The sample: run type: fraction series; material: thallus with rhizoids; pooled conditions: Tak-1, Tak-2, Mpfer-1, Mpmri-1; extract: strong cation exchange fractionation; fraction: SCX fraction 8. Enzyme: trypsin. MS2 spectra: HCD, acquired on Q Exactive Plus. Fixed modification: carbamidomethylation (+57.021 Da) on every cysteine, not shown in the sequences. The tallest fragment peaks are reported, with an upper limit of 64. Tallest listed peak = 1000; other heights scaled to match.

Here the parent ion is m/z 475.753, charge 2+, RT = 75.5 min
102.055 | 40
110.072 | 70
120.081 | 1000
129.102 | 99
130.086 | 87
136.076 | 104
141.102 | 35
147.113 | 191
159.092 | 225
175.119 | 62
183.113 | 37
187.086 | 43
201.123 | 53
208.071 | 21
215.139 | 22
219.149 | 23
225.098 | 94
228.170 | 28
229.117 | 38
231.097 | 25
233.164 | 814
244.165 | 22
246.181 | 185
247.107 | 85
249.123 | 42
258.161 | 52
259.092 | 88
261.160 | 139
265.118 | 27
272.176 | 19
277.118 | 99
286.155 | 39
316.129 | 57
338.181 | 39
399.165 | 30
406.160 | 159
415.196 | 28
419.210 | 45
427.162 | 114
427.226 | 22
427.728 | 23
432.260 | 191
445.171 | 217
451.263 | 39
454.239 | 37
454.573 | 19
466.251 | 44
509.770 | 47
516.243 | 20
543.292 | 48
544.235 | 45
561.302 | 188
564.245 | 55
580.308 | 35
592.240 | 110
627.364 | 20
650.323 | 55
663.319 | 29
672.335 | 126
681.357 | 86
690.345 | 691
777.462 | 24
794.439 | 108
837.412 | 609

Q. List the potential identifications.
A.
#1 LFEEWVK (confident)

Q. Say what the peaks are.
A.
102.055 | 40 [imm(E)]
110.072 | 70 [unknown]
120.081 | 1000 [imm(F)]
129.102 | 99 [y1-H2O]
130.086 | 87 [y1-NH3]
136.076 | 104 [unknown]
141.102 | 35 [unknown]
147.113 | 191 [y1]
159.092 | 225 [imm(W)]
175.119 | 62 [unknown]
183.113 | 37 [unknown]
187.086 | 43 [unknown]
201.123 | 53 [unknown]
208.071 | 21 [unknown]
215.139 | 22 [unknown]
219.149 | 23 [unknown]
225.098 | 94 [unknown]
228.170 | 28 [y2-H2O]
229.117 | 38 [unknown]
231.097 | 25 [internal EE-CO]
233.164 | 814 [a2]
244.165 | 22 [unknown]
246.181 | 185 [y2]
247.107 | 85 [unknown]
249.123 | 42 [internal FE-CO]
258.161 | 52 [internal WV-CO]
259.092 | 88 [internal EE]
261.160 | 139 [b2]
265.118 | 27 [unknown]
272.176 | 19 [unknown]
277.118 | 99 [internal FE]
286.155 | 39 [internal WV]
316.129 | 57 [internal EW]
338.181 | 39 [unknown]
399.165 | 30 [unknown]
406.160 | 159 [internal FEE]
415.196 | 28 [internal EWV]
419.210 | 45 [y6²⁺]
427.162 | 114 [internal EEW-H2O]
427.226 | 22 [unknown]
427.728 | 23 [unknown]
432.260 | 191 [y3]
445.171 | 217 [internal EEW]
451.263 | 39 [unknown]
454.239 | 37 [unknown]
454.573 | 19 [unknown]
466.251 | 44 [unknown]
509.770 | 47 [unknown]
516.243 | 20 [unknown]
543.292 | 48 [y4-H2O]
544.235 | 45 [internal EEWV]
561.302 | 188 [y4]
564.245 | 55 [unknown]
580.308 | 35 [unknown]
592.240 | 110 [internal FEEW]
627.364 | 20 [unknown]
650.323 | 55 [unknown]
663.319 | 29 [unknown]
672.335 | 126 [y5-H2O]
681.357 | 86 [unknown]
690.345 | 691 [y5]
777.462 | 24 [unknown]
794.439 | 108 [unknown]
837.412 | 609 [y6]

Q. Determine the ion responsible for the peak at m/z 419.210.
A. The identity of the m/z 419.210 peak is y6²⁺: the last 6 residues (FEEWVK), charge 2+.

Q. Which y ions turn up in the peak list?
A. y1, y2, y3, y4, y5 and y6.